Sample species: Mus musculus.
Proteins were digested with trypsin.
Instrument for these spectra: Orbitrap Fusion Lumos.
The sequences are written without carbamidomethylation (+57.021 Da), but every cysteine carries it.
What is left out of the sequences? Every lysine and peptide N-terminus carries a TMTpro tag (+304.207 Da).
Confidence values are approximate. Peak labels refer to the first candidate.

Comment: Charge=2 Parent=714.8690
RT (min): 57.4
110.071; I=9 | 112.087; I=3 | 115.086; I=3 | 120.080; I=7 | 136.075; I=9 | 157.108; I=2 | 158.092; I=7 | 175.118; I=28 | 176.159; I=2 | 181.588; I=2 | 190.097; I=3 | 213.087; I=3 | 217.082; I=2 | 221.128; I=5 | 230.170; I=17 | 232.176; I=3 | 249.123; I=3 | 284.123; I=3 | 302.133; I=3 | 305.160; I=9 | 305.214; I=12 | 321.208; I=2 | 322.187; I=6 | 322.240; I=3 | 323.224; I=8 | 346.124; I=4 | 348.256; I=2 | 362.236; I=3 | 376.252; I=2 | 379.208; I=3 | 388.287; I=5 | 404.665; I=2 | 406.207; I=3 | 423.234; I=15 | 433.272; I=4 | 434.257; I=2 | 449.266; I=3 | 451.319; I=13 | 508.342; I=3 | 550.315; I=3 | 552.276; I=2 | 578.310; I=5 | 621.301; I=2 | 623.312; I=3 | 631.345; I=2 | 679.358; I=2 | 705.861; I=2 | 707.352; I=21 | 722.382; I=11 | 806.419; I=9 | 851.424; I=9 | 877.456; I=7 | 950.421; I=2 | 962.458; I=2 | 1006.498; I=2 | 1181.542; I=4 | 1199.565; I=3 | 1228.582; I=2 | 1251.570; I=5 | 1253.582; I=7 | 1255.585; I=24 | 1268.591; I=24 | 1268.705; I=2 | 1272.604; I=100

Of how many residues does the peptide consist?
10 residues in total.

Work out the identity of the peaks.
175.118 [y1 +R], 322.187 [y2 +F], 423.234 [y3 +T], 552.276 [y4 +E], 623.312 [y5 +A], 722.382 [y6 +V], 851.424 [y7 +E], 362.236 [b1 +G], 449.266 [b2 +S], 578.310 [b3 +E], 707.352 [b4 +E], 806.419 [b5 +V], 877.456 [b6 +A], 1006.498 [b7 +E], 157.108 [y1-H2O], 158.092 [y1-NH3], 305.160 [y2-NH3], 406.207 [y3-NH3], 962.458 [y8-H2O], 550.315 [a3], 679.358 [a4], 705.861 [precursor-H2O^2], 284.123 [internal AET-H2O], 302.133 [internal AET], 346.124 [internal SEE], 112.087 [imm(R-NH3)], 120.080 [imm(F)], 305.214 [cleaved tag]

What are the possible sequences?
GSEEVAETFR
How sure: very strong
Close rivals: nothing close

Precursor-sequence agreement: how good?
The error is +1.2 ppm, given a calculated m/z of 714.8681.

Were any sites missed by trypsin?
No site was missed.